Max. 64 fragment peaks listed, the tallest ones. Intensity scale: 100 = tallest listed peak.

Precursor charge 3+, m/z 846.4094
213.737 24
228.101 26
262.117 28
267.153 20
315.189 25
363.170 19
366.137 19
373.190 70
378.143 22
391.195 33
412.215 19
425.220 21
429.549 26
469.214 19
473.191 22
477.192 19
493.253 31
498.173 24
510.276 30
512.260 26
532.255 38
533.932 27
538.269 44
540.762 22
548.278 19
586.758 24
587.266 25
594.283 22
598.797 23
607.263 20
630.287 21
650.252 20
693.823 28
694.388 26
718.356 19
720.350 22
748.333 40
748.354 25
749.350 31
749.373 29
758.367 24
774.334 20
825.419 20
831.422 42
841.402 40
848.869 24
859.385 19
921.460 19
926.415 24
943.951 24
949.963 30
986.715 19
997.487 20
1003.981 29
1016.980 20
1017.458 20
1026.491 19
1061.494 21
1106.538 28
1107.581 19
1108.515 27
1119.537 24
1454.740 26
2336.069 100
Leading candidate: DKFFPM[Oxidation]SGVM[Oxidation]IFGKESAGASNTAL (confidence 60%); else something else (confidence 40%)
Annotated peaks:
m/z 373.190: b3-H2O
m/z 538.269: b4
m/z 391.195: b3
m/z 1108.515: b21-H2O++
m/z 748.354: y15-NH3++
m/z 586.758: b10++
m/z 926.415: b8
m/z 943.951: b17-H2O++
m/z 1016.980: b19++
m/z 718.356: b6-CH4SO

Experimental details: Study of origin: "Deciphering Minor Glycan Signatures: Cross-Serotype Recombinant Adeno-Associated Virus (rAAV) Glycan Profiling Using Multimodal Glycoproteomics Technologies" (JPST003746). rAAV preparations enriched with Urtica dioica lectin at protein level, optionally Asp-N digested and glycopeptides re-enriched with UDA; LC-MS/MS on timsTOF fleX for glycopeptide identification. Sample details: organism: adeno-associated virus (recombinant vector); material: purified recombinant AAV vector preparation. Proteins were subjected to digestion with Asp-N. The instrument used was timsTOF fleX MALDI-2.